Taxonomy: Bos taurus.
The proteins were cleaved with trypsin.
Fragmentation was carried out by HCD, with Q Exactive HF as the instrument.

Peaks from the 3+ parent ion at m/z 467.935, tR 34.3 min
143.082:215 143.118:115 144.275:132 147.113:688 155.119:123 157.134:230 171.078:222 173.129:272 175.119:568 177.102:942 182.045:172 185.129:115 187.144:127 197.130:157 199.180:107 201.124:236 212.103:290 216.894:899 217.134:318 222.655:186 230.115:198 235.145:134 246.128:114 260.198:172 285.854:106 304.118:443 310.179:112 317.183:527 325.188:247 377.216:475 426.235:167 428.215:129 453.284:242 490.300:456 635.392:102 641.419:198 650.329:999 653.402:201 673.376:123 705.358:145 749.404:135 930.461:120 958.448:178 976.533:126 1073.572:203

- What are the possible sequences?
  VTKPGGLVC[Carbamidomethyl]LTTR (confidence 0.99)

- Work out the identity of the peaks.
  * 650.329 = y5
* 175.119 = y1
* 377.216 = y3
* 490.300 = y4
* 212.103 = internal PGG
* 173.129 = a2
* 325.188 = internal PGGL
* 201.124 = b2
* 1073.572 = y10
* 653.402 = b7
* 749.404 = y6
* 976.533 = y9
* 635.392 = b7-18

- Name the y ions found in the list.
  y1, y3, y4, y5, y6, y9 and y10.

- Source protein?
  Methyltransferase like 27 (METTL27, A0A3Q1LLI2), residues 167 to 179.